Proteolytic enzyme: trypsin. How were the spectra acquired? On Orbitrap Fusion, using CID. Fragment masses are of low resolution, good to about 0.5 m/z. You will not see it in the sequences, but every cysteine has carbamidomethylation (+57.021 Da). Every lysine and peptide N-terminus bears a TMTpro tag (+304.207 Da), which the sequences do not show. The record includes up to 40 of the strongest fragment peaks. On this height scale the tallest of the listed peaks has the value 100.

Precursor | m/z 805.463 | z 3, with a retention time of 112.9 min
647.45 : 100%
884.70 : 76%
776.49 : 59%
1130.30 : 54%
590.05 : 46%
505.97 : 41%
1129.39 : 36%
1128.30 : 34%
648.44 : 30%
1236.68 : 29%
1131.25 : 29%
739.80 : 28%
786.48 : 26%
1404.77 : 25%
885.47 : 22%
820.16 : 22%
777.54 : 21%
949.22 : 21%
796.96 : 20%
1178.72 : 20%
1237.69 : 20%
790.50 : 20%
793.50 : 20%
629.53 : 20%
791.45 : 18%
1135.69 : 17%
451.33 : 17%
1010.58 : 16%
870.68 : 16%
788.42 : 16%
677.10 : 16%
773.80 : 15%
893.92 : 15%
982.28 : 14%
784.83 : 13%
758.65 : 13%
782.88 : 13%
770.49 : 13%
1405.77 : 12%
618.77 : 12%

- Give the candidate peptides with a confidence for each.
  PVQFPYVTPAPHEPVK 0.99

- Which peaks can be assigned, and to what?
  647.45 [y(3)]; 884.70 [b(13)++]; 776.49 [y(4) or b(4)]; 590.05 [y(8)++]; 505.97 [y(6)++]; 648.44 [y(3) M+1]; 1236.68 [b(8)]; 1404.77 [b(10)]; 820.16 [y(12)++ or b(12)++]; 1178.72 [y(8)]; 1237.69 [b(8) M+1]; 629.53 [b(3) or y(3)-H2O]; 1135.69 [b(7)]; 451.33 [y(1)]; 1010.58 [y(6)]; 893.92 [y(13)++]; 1405.77 [b(10) M+1]; 618.77 [b(8)++]

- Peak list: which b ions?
  b7, b8, b10 and b13.

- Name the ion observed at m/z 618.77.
  What appears at m/z 618.77 is b(8)++, namely the first 8 residues (PVQFPYVT), charge 2+.